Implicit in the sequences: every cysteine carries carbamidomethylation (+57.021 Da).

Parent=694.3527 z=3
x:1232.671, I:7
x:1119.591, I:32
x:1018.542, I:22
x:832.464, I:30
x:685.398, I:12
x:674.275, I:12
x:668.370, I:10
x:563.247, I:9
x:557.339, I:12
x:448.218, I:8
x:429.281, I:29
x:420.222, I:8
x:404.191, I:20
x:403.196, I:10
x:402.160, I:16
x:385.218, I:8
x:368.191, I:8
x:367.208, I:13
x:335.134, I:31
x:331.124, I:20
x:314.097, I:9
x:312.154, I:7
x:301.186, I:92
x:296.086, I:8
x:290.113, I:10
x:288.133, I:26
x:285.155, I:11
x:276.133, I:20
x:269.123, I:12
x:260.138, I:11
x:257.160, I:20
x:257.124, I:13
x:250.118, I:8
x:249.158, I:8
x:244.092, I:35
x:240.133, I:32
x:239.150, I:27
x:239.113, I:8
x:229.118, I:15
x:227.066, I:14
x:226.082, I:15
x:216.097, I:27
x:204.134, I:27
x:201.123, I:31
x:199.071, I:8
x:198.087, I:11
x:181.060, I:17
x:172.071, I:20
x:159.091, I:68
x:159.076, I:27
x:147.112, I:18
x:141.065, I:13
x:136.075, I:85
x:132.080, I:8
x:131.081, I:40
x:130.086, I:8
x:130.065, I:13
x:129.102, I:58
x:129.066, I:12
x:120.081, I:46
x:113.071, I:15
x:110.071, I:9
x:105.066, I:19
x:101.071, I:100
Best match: ASQDIGNYLTWFQQKPGK (secure, 99%)
PTMs: none; Error: -0.7 ppm; Matched intensity: 78%; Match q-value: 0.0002; Species: Rattus norvegicus; Precursor neutral mass: 2080.036 Da; Stretches of unproven order: A1-S2, Q3-D4, I5-Y8
Peaks accounted for: 147.112: y1, 204.134: y2, 301.186: y3, 429.281: y4, 557.339: y5, 685.398: y6, 832.464: y7, 1018.542: y8, 1119.591: y9, 1232.671: y10, 159.076: b2, 402.160: b4, 129.102: y1-H2O, 130.086: y1-NH3, 668.370: y6-NH3, 141.065: b2-H2O, 269.123: b3-H2O, 131.081: a2, 172.071: int. GN, 198.087: int. SQ-H2O, 201.123: int. DI-CO, 216.097: int. SQ, 229.118: int. DI, 244.092: int. QD, 257.124: int. QQ, 257.160: int. QK, 260.138: int. TW-CO, 276.133: int. FQ, 285.155: int. IGN, 288.133: int. TW, 331.124: int. SQD, 335.134: int. GNY, 385.218: int. QQK, 404.191: int. FQQ, 448.218: int. IGNY, 101.071: imm(Q), 120.081: imm(F), 136.075: imm(Y), 159.091: imm(W)

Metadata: Sample origin: Rattus norvegicus. Sample details: method: nanoLC-MS/MS, data-dependent acquisition, label-free. Protein cleavage by trypsin.